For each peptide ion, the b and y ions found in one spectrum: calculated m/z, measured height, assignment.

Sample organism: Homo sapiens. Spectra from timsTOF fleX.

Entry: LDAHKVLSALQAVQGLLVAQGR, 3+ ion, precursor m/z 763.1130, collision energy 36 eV
232.140|192 [y2]
360.199|306 [y3]
389.235|251 [b7^2+]
431.236|790 [y4]
432.751|213 [b8^2+]
437.214|292 [b4]
471.280|395 [y9^2+]
520.814|285 [y10^2+]
524.811|258 [b10^2+]
530.305|347 [y5]
556.333|333 [y11^2+]
565.309|179 [b5]
588.840|309 [b11^2+]
620.362|333 [y12^2+]
624.359|999 [b12^2+]
643.389|642 [y6]
664.378|144 [b6]
673.893|536 [b13^2+]
737.922|398 [b14^2+]
756.473|347 [y7]
766.433|350 [b15^2+]
777.462|312 [b7]
813.494|989 [y8]
822.975|247 [b16^2+]
864.494|124 [b8]
879.517|330 [b17^2+]
929.051|51 [b18^2+]
935.531|189 [b9]
941.553|426 [y9]
964.570|268 [b19^2+]
1040.621|161 [y10]
1048.615|106 [b10]
1111.658|333 [y11]
1176.674|96 [b11]
1239.717|86 [y12]
1247.711|261 [b12]
1346.779|38 [b13]

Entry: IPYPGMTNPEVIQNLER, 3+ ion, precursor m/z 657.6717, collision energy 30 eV
330.177|964 [y5^2+]
386.719|860 [y6^2+]
531.289|938 [y4]
549.301|339 [y9^2+]
606.323|634 [y10^2+]
659.322|608 [b6]
659.347|634 [y5]
760.370|261 [b7]
772.431|825 [y6]
799.404|842 [y14^2+]
871.500|990 [y7]
874.413|999 [b8]
880.935|791 [y15^2+]
1000.542|426 [y8]
1097.595|513 [y9]
1100.508|478 [b10]
1199.577|652 [b11]

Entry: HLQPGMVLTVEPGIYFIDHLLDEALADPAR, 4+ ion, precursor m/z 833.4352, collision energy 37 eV
251.150|84 [b2]
332.665|65 [b6^2+]
343.209|53 [y3]
357.201|84 [y7^2+]
379.209|72 [b3]
382.200|179 [b7^2+]
438.742|185 [b8^2+]
458.236|125 [y4]
476.262|32 [b4]
489.266|164 [b9^2+]
529.273|382 [y5]
533.283|116 [b5]
535.777|71 [y10^2+]
538.800|215 [b10^2+]
603.321|172 [b11^2+]
642.357|251 [y6]
660.849|129 [y12^2+]
664.324|600 [b6]
680.358|105 [b13^2+]
713.394|62 [y7]
718.362|69 [y13^2+]
736.900|44 [b14^2+]
763.392|636 [b7]
774.904|26 [y14^2+]
842.437|277 [y8]
848.439|67 [y15^2+]
876.476|317 [b8]
929.970|157 [y16^2+]
948.508|73 [b17^2+]
957.464|196 [y9]
977.524|208 [b9]
986.512|73 [y17^2+]
1015.023|102 [y18^2+]
1063.549|999 [y19^2+]
1070.548|30 [y10]
1074.551|57 [b19^2+]
1076.592|189 [b10]
1128.071|429 [y20^2+]
1131.093|63 [b20^2+]
1177.605|171 [y21^2+]
1183.632|66 [y11]
1187.635|23 [b21^2+]
1205.635|382 [b11]
1228.129|185 [y22^2+]
1245.149|70 [b22^2+]
1284.671|105 [y23^2+]
1309.670|181 [b23^2+]
1345.188|37 [b24^2+]
1359.709|12 [b13]
1401.730|71 [b25^2+]
1435.718|12 [y13]

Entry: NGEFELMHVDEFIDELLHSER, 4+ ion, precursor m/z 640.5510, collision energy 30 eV
442.235|484 [y7^2+]
499.749|672 [y8^2+]
528.253|578 [y4]
529.242|559 [b9^2+]
556.291|999 [y9^2+]
629.825|754 [y10^2+]
641.337|553 [y5]
690.309|270 [b6]
751.860|484 [y12^2+]
754.421|722 [y6]
781.353|258 [b13^2+]
801.394|478 [y13^2+]
821.350|176 [b7]
838.867|415 [b14^2+]
869.923|364 [y14^2+]
883.463|440 [y7]
935.444|270 [y15^2+]
991.986|547 [y16^2+]
998.490|283 [y8]